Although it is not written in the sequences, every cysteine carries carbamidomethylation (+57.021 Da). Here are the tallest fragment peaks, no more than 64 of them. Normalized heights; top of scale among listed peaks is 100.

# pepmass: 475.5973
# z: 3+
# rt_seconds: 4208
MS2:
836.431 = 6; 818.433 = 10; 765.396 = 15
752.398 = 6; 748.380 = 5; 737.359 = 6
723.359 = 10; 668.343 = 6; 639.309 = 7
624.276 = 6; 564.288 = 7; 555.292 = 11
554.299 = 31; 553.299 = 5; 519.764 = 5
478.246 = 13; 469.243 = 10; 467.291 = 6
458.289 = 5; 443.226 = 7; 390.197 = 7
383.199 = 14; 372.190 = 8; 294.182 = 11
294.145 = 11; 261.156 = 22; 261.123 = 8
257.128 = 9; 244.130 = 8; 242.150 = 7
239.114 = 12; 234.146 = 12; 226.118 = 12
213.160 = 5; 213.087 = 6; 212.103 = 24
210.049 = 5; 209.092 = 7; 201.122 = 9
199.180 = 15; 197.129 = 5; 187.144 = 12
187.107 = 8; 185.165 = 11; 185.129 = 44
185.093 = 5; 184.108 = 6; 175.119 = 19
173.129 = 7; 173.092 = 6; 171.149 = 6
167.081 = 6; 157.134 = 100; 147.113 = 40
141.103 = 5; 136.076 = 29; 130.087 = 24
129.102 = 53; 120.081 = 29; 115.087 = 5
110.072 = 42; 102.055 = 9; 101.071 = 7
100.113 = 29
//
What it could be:
  ALIATHTDLVENK [very high, 99%]
Error: +2.1 ppm; Intensity explained: 45%; Bond coverage: 7 of 12; Neutral mass: 1423.770 Da; Order not shown by the fragments: A1-L2, A4-T5, T7-V10
Matched peaks:
  102.055 E immonium
  110.072 H immonium
  129.102 y1-H2O
  130.087 y1-NH3
  147.113 y1
  157.134 a2
  185.129 b2
  244.130 y2-NH3
  261.156 y2
  372.190 y3-H2O
  390.197 y3
  469.243 y8-H2O++
  478.246 y8++
  519.764 y9-H2O++
  564.288 y10++
  818.433 y7

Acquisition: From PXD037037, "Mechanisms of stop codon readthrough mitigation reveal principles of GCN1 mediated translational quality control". The study covers Caenorhabditis elegans and Homo sapiens. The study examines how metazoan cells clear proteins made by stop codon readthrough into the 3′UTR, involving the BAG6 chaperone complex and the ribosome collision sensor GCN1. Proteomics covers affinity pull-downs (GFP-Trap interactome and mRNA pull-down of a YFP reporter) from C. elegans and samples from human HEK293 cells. Enzymatic digestion was performed using trypsin. The instrument in this experiment was Q Exactive HF; ions were fragmented by HCD.